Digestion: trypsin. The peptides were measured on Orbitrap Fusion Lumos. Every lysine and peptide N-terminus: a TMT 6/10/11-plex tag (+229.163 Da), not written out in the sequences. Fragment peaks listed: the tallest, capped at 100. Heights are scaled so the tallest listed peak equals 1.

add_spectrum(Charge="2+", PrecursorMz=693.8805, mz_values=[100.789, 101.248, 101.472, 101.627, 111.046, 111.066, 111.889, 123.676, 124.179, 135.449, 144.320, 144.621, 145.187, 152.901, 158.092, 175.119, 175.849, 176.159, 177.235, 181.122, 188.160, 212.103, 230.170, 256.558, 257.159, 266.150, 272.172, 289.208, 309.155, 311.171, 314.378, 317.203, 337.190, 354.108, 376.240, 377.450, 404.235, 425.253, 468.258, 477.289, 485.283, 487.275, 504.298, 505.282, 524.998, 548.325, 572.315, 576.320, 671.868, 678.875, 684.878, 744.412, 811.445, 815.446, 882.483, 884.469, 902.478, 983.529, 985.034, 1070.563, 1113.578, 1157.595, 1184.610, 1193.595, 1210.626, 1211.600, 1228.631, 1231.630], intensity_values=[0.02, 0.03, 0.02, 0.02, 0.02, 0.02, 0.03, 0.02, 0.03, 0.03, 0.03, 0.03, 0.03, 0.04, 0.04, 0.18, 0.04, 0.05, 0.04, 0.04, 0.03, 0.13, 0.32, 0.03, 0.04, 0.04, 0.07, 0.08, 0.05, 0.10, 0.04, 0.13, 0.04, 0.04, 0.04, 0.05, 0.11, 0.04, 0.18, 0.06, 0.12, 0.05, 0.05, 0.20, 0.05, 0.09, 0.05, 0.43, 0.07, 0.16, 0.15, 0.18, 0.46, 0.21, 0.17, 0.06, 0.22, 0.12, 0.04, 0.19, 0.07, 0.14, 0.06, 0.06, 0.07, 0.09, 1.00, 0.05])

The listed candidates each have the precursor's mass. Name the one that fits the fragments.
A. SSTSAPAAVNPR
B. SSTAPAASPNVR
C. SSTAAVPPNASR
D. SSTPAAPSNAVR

SSTAPAASPNVR, candidate B. b and y ions with a match: 10 for A, 15 for B, 9 for C and 9 for D.

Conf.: 0.99
Fragment annotation:
* 811.445 = y8+
* 576.320 = b4+
* 230.170 = cleaved tag
* 902.478 = b8+
* 815.446 = b7+
* 505.282 = b3+
* 1070.563 = y11+
* 744.412 = b6+
* 175.119 = y1+
* 468.258 = y4-NH3+
* 882.483 = y9+
* 684.878 = p-H2O++
* 212.103 = int. PN
* 317.203 = b1+
* 485.283 = y4+
* 983.529 = y10+
* 404.235 = b2+
* 311.171 = int. PNV
* 548.325 = a4+
* 289.208 = a1+
* 1113.578 = b10+
* 884.469 = b8-H2O+
* 477.289 = a3+
* 487.275 = b3-H2O+
* 572.315 = y5+
* 376.240 = a2+
* 257.159 = y2-NH3+
* 158.092 = y1-NH3+